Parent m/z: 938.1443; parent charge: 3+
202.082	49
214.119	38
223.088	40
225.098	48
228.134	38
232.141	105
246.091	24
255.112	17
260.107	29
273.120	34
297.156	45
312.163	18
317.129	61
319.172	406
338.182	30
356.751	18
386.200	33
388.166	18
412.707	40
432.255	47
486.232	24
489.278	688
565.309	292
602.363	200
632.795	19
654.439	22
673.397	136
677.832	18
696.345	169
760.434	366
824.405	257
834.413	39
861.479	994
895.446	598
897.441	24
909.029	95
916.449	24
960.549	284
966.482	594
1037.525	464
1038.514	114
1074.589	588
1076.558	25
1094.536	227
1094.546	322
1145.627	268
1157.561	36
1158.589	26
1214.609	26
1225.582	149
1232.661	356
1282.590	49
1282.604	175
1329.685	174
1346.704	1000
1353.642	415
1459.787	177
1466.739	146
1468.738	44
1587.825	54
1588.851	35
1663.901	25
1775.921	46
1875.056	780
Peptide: HSINIMQAAAGMGAINSANVTSAIGLSGR
Estimated confidence: 0.99
PTMs: none
Formula: C116H198N38O39S2
Calculated monoisotopic mass: 2811.4120 Da
Share of listed intensity explained: 82%
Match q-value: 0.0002
From protein: Replication factor C small subunit (rfcS, A0A060HG31)
Location: 213-241
Precursor neutral mass: 2811.411 Da
Fragment ions:
202.08,NS internal
214.12,NV internal
225.10,b2
228.13,IN internal
232.14,y2
246.09,GMG internal
260.11,MQ internal
273.12,NSA internal
317.13,AGMG internal
319.17,y3
338.18,b3
412.71,b7^2
432.26,y4
489.28,y5
565.31,b5
602.36,y6
632.80,b13-H2O^2
673.40,y7
696.35,b6
760.43,y8
824.41,b7
861.48,y9
895.45,b8
960.55,y10
966.48,b9
1037.53,b10
1074.59,y11
1094.54,b11
1145.63,y12
1225.58,b12
1232.66,y13
1282.60,b13
1329.69,y14-NH3
1346.70,y14
1353.64,b14
1459.79,y15
1775.92,y19

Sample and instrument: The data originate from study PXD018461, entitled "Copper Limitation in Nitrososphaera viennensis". Species: Nitrososphaera viennensis EN76. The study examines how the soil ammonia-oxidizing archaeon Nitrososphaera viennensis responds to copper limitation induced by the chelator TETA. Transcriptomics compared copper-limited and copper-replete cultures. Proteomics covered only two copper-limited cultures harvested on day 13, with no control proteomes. Sample details: strain: EN76; material: cells; treatment: copper limitation (TETA chelator); time: 13 days; extract: TRIzol protein extract. The digest was prepared with trypsin. The mass spectrometer used for acquisition was Q Exactive Plus. Fragment m/z values are singly charged equivalents where a charge could be assigned, and as recorded otherwise.